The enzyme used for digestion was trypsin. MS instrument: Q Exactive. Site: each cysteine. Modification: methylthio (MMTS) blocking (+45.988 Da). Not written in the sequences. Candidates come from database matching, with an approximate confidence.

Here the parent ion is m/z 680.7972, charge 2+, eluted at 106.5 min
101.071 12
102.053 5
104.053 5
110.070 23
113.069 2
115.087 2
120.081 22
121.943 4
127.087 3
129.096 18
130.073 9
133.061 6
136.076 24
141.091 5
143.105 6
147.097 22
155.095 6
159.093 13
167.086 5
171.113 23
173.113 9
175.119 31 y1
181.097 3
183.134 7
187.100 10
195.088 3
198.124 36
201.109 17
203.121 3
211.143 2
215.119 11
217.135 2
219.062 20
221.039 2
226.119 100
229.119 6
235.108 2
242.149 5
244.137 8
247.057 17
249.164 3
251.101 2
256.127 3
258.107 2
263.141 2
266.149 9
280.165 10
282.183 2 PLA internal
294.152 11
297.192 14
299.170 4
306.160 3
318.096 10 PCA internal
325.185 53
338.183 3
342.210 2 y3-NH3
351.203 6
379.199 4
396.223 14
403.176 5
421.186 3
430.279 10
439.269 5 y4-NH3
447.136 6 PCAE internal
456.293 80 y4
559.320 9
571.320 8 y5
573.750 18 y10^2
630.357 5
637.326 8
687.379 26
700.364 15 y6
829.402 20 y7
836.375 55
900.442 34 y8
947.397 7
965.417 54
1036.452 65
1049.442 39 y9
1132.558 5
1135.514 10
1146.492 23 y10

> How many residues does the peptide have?
12 residues long.

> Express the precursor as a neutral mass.
(m/z − 1.00728) × 2 = 1359.580 Da.

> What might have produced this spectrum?
[Acetyl]-ATPCAEEDPLAR (99%)